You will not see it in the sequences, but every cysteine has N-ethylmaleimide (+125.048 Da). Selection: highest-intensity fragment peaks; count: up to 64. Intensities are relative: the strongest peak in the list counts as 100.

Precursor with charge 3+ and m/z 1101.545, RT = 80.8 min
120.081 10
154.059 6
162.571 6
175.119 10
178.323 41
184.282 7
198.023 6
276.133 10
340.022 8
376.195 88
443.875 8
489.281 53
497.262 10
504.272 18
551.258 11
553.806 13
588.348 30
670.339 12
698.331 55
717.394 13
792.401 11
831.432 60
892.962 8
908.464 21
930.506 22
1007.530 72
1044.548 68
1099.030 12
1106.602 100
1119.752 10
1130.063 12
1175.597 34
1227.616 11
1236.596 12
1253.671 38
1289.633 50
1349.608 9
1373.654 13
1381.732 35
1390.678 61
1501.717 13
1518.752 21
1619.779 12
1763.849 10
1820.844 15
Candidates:
1. IGQDHFPLVVFQTGSGTQTNMNVNEVISNR | 0.99
Mods: none
Calculated monoisotopic mass: 3301.6150 Da
Explained intensity: 88%
Bonds covered: 22 of 29
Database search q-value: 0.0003
Observed mass: 3301.613 Da
Annotation: {"immonium F": 120.081, "y1": 175.119, "b5 2+": 276.133, "y3": 376.195, "y4": 489.281, "b9 2+": 504.272, "b5": 551.258, "b10 2+": 553.806, "y5": 588.348, "b6": 698.331, "y6": 717.394, "y7": 831.432, "b17 2+": 892.962, "b8": 908.464, "y8": 930.506, "b9": 1007.530, "y9": 1044.548, "y20 2+": 1099.030, "b10": 1106.602, "b21 2+": 1130.063, "y10": 1175.597, "b23-H2O 2+": 1227.616, "b23 2+": 1236.596, "b11": 1253.671, "y11": 1289.633, "y12-NH3": 1373.654, "b12": 1381.732, "y12": 1390.678, "y13-NH3": 1501.717, "y13": 1518.752, "y14": 1619.779, "y16": 1763.849, "y17": 1820.844}

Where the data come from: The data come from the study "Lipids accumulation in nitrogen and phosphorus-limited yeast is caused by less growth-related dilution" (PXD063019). The study covers Yarrowia lipolytica and Rhodotorula toruloides. Sample details: strain: IFO0880; material: cells; method: label-free data-dependent acquisition, Orbitrap Fusion Lumos. The proteins had been digested by trypsin. Fragmentation type: HCD.